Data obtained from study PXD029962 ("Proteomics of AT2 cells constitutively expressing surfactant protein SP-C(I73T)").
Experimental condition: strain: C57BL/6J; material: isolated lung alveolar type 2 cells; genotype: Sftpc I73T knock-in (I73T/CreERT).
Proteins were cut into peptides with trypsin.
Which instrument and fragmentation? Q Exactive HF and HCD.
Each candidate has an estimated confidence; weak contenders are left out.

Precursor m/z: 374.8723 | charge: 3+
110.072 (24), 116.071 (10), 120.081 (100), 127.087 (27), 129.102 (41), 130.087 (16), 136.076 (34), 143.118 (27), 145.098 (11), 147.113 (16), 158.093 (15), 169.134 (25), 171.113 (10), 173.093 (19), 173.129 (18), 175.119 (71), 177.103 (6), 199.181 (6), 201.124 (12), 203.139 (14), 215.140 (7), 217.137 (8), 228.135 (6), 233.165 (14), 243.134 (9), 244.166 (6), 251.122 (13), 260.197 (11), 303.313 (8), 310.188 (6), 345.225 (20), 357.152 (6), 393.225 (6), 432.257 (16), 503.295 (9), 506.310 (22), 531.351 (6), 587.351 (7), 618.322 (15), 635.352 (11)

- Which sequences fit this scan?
  LMFLDAERK, 0.98

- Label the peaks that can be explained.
  120.081 [F immonium], 129.102 [y1-H2O], 130.087 [y1-NH3], 147.113 [y1], 217.137 [a2], 432.257 [y3], 503.295 [y4], 618.322 [y5]

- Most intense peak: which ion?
  The peak at m/z 120.081 is the ion F immonium, which here means the immonium ion of phenylalanine.

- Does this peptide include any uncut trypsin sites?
  The count is 1, after R8.

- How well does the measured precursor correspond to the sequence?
  Computed m/z 374.8707, giving +4.2 ppm error.